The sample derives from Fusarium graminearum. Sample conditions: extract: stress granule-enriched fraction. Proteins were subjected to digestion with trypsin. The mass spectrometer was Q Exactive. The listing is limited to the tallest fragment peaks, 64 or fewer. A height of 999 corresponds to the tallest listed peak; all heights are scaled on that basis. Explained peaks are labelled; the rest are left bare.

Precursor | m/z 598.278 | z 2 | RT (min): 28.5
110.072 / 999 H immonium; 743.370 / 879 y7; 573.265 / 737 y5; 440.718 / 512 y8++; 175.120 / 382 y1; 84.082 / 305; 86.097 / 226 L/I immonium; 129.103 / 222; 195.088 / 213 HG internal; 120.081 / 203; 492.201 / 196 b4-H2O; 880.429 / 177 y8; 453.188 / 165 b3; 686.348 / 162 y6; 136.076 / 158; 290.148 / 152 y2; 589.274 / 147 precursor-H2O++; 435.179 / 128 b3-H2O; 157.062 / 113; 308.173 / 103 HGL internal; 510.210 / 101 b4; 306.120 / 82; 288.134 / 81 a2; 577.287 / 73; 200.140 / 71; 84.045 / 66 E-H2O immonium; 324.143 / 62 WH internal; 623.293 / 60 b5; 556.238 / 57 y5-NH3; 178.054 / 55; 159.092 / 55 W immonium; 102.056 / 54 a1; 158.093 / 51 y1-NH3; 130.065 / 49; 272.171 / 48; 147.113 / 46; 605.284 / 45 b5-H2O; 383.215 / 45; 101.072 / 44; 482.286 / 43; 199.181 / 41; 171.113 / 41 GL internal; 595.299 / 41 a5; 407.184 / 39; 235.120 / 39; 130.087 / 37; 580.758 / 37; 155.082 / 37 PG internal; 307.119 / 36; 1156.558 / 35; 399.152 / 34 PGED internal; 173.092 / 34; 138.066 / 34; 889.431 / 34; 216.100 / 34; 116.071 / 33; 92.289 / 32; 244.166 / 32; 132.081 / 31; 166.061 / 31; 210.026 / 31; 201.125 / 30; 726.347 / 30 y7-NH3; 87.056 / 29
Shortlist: {"EWHGLPGEDR": "99%"}
PTMs: none; Calculated mass: 1194.5418 Da; Matched intensity: 73%; Bond coverage: 6 of 9; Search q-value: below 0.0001; Source protein: SGNH hydrolase-type esterase domain-containing protein (FUG_LOCUS122105, A0A2H3HJC3); Species: Gibberella zeae; Precursor neutral mass: 1194.541 Da; Residues whose order the peaks leave open: E1-W2, P6-E8